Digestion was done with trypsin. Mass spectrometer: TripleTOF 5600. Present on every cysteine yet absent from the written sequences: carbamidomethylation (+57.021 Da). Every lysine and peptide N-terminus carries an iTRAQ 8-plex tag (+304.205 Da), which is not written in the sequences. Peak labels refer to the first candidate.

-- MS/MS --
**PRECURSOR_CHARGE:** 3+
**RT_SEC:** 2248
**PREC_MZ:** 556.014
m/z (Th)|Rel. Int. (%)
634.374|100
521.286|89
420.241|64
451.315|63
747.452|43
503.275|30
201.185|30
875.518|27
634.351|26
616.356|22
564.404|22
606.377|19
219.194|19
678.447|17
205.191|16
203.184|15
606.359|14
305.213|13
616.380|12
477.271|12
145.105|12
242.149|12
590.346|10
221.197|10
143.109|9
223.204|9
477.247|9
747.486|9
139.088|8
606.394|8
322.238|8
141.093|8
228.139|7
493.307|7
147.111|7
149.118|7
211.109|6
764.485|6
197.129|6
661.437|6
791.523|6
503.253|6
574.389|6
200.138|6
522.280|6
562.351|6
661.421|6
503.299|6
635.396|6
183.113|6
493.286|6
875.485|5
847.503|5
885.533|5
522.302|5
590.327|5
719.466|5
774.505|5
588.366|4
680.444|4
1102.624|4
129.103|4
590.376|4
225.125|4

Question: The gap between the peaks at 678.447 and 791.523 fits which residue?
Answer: Gap of 113.076 observed, consistent with residue mass 113.084 for leucine or isoleucine (L/I).

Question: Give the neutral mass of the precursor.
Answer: Applying (m/z − 1.00728) × 3 yields 1665.020 Da.

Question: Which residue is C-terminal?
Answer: That is lysine (K).

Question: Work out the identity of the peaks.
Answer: 451.315 is y1 | 564.404 is y2 | 678.447 is y3 | 791.523 is y4 | 420.241 is b1 | 521.286 is b2 | 634.374 is b3 | 747.452 is b4 | 875.518 is b5 | 1102.624 is b7 | 661.421 is y3-NH3 | 774.505 is y4-NH3 | 503.275 is b2-H2O | 616.356 is b3-H2O | 493.286 is a2 | 606.377 is a3 | 242.149 is int LQ | 305.213 is tag ion

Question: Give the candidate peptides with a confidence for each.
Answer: DTILQLNLK (prob. 0.99)